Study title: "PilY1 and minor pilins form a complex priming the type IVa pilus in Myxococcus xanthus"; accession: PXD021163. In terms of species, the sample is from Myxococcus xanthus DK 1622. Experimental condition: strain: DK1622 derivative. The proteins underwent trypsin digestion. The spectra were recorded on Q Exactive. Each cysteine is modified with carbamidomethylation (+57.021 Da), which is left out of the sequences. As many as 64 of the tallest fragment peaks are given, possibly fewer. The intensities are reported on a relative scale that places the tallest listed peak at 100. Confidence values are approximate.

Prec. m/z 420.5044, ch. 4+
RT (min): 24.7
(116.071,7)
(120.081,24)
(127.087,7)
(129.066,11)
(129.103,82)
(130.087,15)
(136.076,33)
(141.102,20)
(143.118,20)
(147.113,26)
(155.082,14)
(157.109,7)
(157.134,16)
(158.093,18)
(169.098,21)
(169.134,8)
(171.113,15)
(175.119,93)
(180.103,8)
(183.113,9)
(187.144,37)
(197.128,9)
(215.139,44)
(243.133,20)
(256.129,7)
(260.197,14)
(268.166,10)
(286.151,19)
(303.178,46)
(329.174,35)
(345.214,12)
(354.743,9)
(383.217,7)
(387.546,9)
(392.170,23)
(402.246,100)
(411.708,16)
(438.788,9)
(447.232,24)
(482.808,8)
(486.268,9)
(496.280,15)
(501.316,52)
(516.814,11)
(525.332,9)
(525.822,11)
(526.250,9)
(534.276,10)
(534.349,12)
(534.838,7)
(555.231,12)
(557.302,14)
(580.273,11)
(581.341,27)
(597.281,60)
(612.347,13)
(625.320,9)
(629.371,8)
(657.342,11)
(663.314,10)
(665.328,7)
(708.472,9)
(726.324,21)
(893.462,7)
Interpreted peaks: y1 +R at 175.119; y2 +Q at 303.178; y3 +V at 402.246; y4 +V at 501.316; y5 +Q at 629.371; y9(2+) at 486.268; b7 at 708.472; b7(2+) at 354.743; b9(2+) +PA at 438.788; b11(2+) +SS at 525.822; y1-18 at 157.109; y1-17 at 158.093; y2-17 at 286.151; y5-17 at 612.347; b3-18(2+) at 141.102; b11-18(2+) at 516.814; b12-17(2+) at 581.341; internal PAS at 256.129
Candidates:
1. KLGLKPAPASSQVVQR (90%)
Monoisotopic mass: 1677.9890 Da | Mass error: -0.3 ppm | Matched intensity: 37%